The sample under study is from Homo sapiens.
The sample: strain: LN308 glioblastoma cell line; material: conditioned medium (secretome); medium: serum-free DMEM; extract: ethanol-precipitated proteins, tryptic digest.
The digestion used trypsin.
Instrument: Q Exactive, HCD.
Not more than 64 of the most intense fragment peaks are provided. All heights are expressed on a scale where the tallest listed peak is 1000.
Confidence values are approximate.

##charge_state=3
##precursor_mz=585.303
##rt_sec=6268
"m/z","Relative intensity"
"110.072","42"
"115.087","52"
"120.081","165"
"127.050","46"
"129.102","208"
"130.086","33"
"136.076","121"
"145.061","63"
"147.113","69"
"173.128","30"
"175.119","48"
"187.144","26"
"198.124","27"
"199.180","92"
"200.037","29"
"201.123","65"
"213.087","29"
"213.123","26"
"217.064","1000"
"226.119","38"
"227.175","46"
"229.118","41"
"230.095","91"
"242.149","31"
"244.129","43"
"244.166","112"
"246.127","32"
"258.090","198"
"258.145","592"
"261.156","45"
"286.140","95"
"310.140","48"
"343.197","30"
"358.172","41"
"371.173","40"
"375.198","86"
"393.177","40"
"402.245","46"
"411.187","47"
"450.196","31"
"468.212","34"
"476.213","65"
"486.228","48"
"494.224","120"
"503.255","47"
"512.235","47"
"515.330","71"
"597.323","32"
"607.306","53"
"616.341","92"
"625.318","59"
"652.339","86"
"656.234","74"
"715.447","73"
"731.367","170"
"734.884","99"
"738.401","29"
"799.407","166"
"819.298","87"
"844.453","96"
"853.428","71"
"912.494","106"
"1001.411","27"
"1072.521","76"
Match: (+57.02)-DLPPDTTLLDLQNNK
Assignment confidence: 0.70
Next best: something unlisted (prob. 0.30)
Marked peaks: 147.113 -> y1 +K, 261.156 -> y2 +N, 375.198 -> y3 +N, 503.255 -> y4 +Q, 616.341 -> y5 +L, 731.367 -> y6 +D, 844.453 -> y7 +L, 734.884 -> y13 2+, 286.140 -> b2 +(+57.02)-DL, 129.102 -> y1-H2O, 130.086 -> y1-NH3, 244.129 -> y2-NH3, 358.172 -> y3-NH3, 486.228 -> y4-NH3, 145.061 -> a1, 258.145 -> a2, 310.140 -> internal PPD, 411.187 -> internal PPDT, 512.235 -> internal PPDTT, 625.318 -> internal PPDTTL